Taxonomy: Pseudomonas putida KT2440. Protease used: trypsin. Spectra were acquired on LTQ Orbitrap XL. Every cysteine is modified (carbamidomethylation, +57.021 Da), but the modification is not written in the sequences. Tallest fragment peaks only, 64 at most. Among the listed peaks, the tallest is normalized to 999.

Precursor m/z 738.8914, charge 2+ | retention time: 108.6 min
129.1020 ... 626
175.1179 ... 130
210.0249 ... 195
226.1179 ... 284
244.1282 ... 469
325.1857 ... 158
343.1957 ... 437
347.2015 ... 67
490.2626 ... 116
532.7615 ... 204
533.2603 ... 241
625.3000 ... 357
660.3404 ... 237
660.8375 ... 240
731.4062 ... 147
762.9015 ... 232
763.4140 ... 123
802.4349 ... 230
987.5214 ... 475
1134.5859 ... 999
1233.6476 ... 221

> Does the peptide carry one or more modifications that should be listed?
No, none.

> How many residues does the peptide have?
14 residues.

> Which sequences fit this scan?
DKVFGQAGVLDTAR, probability 0.99

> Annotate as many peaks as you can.
1134.5859 = y11, 987.5214 = y10, 244.1282 = b2, 343.1957 = b3, 226.1179 = b2-H2O, 802.4349 = y8, 1233.6476 = y12, 325.1857 = b3-H2O, 731.4062 = y7, 175.1179 = y1, 490.2626 = b4, 347.2015 = y3

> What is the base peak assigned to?
The ion y11 accounts for m/z 1134.5859: the last 11 residues (FGQAGVLDTAR), charge 1+.

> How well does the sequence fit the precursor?
The expected m/z is 738.8939, making the error -3.4 ppm.

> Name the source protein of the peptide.
Probable malate dehydrogenase (mdh, Q88Q44), residues 107 to 120.

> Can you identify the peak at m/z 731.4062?
The ion at m/z 731.4062 is y7, corresponding to the last 7 residues (GVLDTAR), charge 1+.